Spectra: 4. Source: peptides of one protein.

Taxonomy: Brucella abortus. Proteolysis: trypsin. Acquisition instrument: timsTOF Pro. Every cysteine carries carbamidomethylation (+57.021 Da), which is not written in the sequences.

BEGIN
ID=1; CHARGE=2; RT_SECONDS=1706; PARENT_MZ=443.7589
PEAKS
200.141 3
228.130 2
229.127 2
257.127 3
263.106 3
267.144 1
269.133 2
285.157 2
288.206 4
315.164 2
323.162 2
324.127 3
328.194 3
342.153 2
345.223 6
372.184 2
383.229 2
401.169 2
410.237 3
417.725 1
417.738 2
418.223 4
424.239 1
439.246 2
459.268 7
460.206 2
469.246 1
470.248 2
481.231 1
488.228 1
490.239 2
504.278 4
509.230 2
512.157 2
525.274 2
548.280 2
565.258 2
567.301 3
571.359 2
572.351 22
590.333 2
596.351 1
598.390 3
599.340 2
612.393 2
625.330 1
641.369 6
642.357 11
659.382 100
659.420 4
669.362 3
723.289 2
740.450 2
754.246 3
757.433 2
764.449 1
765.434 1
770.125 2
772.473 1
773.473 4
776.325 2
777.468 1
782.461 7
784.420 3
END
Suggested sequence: NISLNGLR, probability 99%
Peak assignments: 659.382 (y6), 572.351 (y5), 642.357 (y6-17), 459.268 (y4), 345.223 (y3), 641.369 (y6-18), 288.206 (y2), 410.237 (b4-18), 328.194 (y3-17), 200.141 (a2), 285.157 (internal LNG), 228.130 (b2), 525.274 (b5-17), 315.164 (b3), 772.473 (y7)

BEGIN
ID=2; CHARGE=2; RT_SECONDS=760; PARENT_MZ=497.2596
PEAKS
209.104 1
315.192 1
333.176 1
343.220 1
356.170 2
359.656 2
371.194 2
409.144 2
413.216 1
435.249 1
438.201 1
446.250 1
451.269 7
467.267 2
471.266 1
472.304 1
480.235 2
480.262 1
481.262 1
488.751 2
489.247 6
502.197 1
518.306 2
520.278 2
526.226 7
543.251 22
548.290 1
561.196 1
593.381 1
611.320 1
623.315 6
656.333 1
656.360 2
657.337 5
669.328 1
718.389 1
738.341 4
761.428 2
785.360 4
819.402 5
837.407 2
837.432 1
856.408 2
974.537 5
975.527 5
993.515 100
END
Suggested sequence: RVDGDIYR, probability 99%
Peak assignments: 993.515 (precursor), 543.251 (b5), 526.226 (b5-17), 451.269 (y3), 623.315 (y5), 819.402 (b7), 738.341 (y6), 837.407 (y7), 488.751 (precursor-17^2+), 548.290 (y4-18), 656.333 (b6)

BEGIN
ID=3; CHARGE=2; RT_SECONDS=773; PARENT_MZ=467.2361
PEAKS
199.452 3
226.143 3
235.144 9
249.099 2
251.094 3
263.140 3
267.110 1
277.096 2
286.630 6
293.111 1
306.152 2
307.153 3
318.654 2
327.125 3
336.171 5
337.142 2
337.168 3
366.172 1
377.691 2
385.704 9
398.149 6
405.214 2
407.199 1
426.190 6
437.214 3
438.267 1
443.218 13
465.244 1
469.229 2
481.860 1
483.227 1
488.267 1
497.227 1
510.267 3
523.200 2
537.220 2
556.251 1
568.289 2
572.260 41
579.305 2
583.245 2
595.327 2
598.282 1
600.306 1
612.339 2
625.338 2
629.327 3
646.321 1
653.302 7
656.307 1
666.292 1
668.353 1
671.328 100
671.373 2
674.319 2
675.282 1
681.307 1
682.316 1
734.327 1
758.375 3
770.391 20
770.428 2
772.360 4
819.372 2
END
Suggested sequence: YVVEHMR, probability 98%
Peak assignments: 671.328 (y5), 572.260 (y4), 770.391 (y6), 443.218 (y3), 385.704 (y6^2+), 235.144 (a2), 426.190 (y3-17), 398.149 (internal EHM), 286.630 (y4^2+), 336.171 (y5^2+), 263.140 (b2), 249.099 (internal EH-18), 267.110 (internal EH), 465.244 (internal VVEH)

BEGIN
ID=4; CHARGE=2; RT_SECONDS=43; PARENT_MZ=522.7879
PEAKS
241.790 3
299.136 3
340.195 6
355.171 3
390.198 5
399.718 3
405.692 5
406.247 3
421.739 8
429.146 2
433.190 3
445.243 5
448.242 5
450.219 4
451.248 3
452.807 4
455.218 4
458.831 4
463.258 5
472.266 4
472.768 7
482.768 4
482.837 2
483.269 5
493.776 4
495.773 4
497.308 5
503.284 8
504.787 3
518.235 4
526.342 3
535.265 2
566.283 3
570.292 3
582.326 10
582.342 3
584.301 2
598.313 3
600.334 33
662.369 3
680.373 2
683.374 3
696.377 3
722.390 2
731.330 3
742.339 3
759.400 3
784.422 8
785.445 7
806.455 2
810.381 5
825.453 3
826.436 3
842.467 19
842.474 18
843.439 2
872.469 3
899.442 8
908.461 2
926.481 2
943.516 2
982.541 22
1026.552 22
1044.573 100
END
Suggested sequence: TTGGKPLENK, probability 99%
Peak assignments: 1044.573 (precursor), 600.334 (y5), 842.474 (y8), 582.326 (y5-18), 784.422 (b8), 503.284 (y4), 421.739 (y8^2+), 785.445 (y7), 463.258 (y9-18^2+), 390.198 (y3), 445.243 (b5), 472.266 (y9^2+), 825.453 (y8-17), 299.136 (b4-18), 926.481 (y9-17), 943.516 (y9)

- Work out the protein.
  Phosphoglucosamine mutase (glmM, Q57BJ0).

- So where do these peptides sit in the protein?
  RVDGDIYR (152-159), NISLNGLR (171-178), YVVEHMR (313-319), TTGGKPLENK (381-390).

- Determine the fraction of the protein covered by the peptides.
  33 of its 451 residues (7%).